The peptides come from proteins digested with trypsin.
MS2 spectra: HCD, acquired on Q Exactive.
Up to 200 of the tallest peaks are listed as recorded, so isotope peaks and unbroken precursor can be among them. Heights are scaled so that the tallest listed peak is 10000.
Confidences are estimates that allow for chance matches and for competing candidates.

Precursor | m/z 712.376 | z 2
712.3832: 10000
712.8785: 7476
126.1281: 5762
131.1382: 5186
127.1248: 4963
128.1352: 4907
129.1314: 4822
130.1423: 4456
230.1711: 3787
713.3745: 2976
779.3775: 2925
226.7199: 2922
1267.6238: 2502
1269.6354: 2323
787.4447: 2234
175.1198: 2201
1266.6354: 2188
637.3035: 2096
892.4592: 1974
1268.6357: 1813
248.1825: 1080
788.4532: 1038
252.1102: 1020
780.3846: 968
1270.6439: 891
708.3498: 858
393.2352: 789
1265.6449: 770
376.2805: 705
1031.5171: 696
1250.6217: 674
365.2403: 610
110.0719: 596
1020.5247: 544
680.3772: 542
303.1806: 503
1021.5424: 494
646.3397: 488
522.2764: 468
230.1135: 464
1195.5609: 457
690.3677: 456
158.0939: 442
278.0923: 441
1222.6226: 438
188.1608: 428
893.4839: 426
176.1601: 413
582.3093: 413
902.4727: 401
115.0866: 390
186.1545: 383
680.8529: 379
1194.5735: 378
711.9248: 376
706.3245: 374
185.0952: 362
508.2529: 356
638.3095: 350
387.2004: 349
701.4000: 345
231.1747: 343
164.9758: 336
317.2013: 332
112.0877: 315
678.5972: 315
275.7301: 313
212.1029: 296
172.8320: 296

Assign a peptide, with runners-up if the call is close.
{"(+229.16)-YEDAALQTQR": "confident"}

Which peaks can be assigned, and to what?
- p(2+), 712.3832
- p(2+) iso1, 712.8785
- tag reporter, 126.1281
- tag reporter, 131.1382
- tag reporter, 127.1248
- tag reporter, 128.1352
- tag reporter, 129.1314
- tag reporter, 130.1423
- cleaved tag, 230.1711
- p(2+) iso2, 713.3745
- b5, 779.3775
- y7, 787.4447
- y1, 175.1198
- b3, 637.3035
- b6, 892.4592
- y7 iso1, 788.4532
- b5 iso1, 780.3846
- b4, 708.3498
- b1, 393.2352
- y9, 1031.5171
- a1, 365.2403
- b7, 1020.5247
- y2, 303.1806
- b7 iso1, 1021.5424
- b2, 522.2764
- y1-NH3, 158.0939
- y8, 902.4727
- b3 iso1, 638.3095
- y3-NH3, 387.2004
- cleaved tag iso1, 231.1747
- immonium R-NH3, 112.0877

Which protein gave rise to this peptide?
ABC transporter B family member 25, mitochondrial (ABCB25, Q9LVM1), residues 372 to 381; number of other genes with the same peptide: 1.